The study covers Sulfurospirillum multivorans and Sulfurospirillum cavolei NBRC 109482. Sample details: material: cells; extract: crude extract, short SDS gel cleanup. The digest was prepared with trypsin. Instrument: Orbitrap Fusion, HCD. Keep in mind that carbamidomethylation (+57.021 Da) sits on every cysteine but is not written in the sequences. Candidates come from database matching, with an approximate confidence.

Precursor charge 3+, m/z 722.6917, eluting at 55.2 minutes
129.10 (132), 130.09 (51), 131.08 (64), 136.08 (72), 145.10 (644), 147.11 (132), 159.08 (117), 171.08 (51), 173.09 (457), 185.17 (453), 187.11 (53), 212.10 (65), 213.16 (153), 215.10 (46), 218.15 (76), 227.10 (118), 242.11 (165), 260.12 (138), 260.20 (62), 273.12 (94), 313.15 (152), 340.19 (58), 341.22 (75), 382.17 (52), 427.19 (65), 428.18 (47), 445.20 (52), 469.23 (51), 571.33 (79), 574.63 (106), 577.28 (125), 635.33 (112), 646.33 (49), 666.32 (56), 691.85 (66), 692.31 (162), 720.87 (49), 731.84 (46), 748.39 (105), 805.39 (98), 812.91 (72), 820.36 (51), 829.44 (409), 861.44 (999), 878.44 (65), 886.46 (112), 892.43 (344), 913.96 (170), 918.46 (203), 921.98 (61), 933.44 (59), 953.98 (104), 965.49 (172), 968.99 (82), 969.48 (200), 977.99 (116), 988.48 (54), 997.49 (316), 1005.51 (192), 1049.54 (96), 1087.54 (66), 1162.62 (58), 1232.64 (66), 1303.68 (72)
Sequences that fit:
#1 TASANPELEEAYRVPM(ox)MLK (prob. 0.55)
#2 TASANPELEEAYRVPMM(ox)LK (prob. 0.45)
The peaks do not settle the modification site.
Source protein: Fumarate reductase flavoprotein subunit (frdA, A0AA86AJI6)
Matched peaks for the leading candidate:
- 129.10: y1-H2O
- 130.09: y1-NH3
- 131.08: int(AS-CO)
- 136.08: immonium Y
- 145.10: a2
- 147.11: y1
- 159.08: int(AS)
- 173.09: b2
- 212.10: int(NP)
- 227.10: int(PE)
- 242.11: b3-H2O
- 260.12: b3
- 260.20: y2
- 273.12: int(SAN)
- 313.15: b4-H2O
- 340.19: int(PEL)
- 427.19: b5-H2O
- 428.18: b5-NH3
- 445.20: b5
- 469.23: int(PELE)
- 571.33: y5-CH4SO
- 635.33: y5
- 691.85: y11++
- 748.39: y12++
- 812.91: y13++
- 829.44: y14-CH4SO++
- 861.44: y14++
- 886.46: y15-CH4SO++
- 918.46: y15++
- 921.98: y16-CH4SO++
- 953.98: y16++
- 965.49: y17-CH4SO++
- 997.49: y17++
Apparently also in the isolation window: LVQAEVSHANILSIDTEEAK/3 at m/z 723.05, with b2 213.16, y2 218.15, b3 341.22, y5 577.28, y6 692.31, y7 805.39, y8 892.43, y9 1005.51, b10 1049.54, b11 1162.62, y11 1232.64, y12 1303.68